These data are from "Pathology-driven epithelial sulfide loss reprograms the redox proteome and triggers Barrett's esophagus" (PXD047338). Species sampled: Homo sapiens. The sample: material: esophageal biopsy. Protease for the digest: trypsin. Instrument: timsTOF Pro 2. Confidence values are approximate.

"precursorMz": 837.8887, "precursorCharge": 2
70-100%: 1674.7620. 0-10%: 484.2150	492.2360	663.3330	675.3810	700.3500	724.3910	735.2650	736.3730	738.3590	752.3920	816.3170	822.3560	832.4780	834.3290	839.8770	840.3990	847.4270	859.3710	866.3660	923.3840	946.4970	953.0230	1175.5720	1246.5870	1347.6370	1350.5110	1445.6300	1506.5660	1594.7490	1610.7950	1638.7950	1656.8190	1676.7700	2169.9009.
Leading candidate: KTDFFIGGEEGM(ox)AEK
Match probability: 90%
Alternatives: none close
Mods: oxidation on M12; Molecular formula: C73H111N17O26S; Theoretical neutral mass: 1673.7607 Da; Source protein: Nuclear migration protein nudC (NUDC, Q9Y266); Protein positions: 39-53; Species: Homo sapiens; Precursor neutral mass: 1673.763 Da
What each peak is: b4+ 492.2360, b6+ 752.3920, y8+ 866.3660, y9+ 923.3840, y13+ 1445.6300